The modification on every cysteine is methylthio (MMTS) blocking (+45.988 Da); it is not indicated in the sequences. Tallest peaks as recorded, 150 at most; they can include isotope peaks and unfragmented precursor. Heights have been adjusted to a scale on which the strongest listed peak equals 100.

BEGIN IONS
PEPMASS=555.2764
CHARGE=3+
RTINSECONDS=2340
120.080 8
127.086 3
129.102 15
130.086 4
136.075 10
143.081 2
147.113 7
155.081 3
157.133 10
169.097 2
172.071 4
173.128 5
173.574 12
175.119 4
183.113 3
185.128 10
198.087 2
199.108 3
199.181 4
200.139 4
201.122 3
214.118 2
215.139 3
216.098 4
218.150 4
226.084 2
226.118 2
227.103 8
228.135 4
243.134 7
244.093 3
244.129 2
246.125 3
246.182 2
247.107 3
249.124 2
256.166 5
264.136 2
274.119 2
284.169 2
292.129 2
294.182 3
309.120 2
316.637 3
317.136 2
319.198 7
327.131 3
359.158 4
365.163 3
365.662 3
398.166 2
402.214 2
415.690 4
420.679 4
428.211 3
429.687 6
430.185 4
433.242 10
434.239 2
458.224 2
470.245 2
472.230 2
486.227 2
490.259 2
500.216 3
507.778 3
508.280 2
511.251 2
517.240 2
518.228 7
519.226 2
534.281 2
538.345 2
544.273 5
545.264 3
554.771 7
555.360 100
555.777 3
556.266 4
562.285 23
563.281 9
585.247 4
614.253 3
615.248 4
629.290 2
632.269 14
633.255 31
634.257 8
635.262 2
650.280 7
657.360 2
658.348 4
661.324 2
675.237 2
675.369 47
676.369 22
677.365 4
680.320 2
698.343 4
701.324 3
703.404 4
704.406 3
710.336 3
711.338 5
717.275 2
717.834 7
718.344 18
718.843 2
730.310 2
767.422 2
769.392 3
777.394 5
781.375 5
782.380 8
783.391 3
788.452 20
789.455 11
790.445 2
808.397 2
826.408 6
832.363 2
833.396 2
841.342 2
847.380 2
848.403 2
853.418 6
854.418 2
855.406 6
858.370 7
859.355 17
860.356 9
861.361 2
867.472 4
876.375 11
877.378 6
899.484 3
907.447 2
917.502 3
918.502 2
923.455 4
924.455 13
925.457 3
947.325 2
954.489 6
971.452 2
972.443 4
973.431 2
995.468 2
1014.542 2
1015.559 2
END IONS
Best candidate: QYKDDPEILENTAK
Certainty: confident, 99%
Runners-up: n/a
Mods: none | Chemical formula: C72H114N18O27 | Backbone bonds with an ion: 10 of 13 | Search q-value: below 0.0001 | From protein: ABPA3 (Scgb1b3, J3QJY4) | Precursor neutral mass: 1662.807 Da | Stretches of unproven order: Q1-Y2, K3-D5
Peaks accounted for: 147.113: y1 +K; 218.150: y2 +A; 319.198: y3 +T; 433.242: y4 +N; 562.285: y5 +E; 675.369: y6 +L; 788.452: y7 +I; 917.502: y8 +E; 1014.542: y9 +P; 507.778: y9^2; 292.129: b2 +QY; 650.280: b5 +KDD; 876.375: b7 +PE; 129.102: y1-H2O; 130.086: y1-NH3; 200.139: y2-H2O; 201.122: y2-NH3; 544.273: y5-H2O; 657.360: y6-H2O; 658.348: y6-NH3; 899.484: y8-H2O; 274.119: b2-H2O; 402.214: b3-H2O; 517.240: b4-H2O; 518.228: b4-NH3; 632.269: b5-H2O; 633.255: b5-NH3; 316.637: b5-H2O^2; 730.310: b6-NH3; 365.163: b6-H2O^2; 858.370: b7-H2O; 859.355: b7-NH3; 429.687: b7-H2O^2; 971.452: b8-H2O; 486.227: b8-H2O^2; 264.136: a2; 198.087: internal NT-H2O; 199.108: internal PE-CO; 215.139: internal EI-CO; 216.098: internal NT; 226.084: internal EN-H2O; 227.103: internal PE; 243.134: internal EI; 244.093: internal EN; 244.129: internal KD; 359.158: internal KDD; 458.224: internal LENT; 136.075: immonium Y; 317.136: b5-H2O^2 iso1; 365.662: b6-H2O^2 iso1; 430.185: b7-H2O^2 iso1; 508.280: y9^2 iso1; 634.257: b5-NH3 iso1; 635.262: b5-NH3 iso2; 676.369: y6 iso1; 789.455: y7 iso1; 860.356: b7-NH3 iso1; 861.361: b7-NH3 iso2; 877.378: b7 iso1; 918.502: y8 iso1

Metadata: The sample under study is from Mus musculus. Experimental condition: material: lacrimal gland; strain: NOR/LtJ (NOD-derived); health: Sjögren's disease model (dry eye); time: 38 weeks of age; extract: urea lysate, S-Trap tryptic digest. Digested with trypsin. Fragmentation: HCD; instrument: Orbitrap Fusion ETD.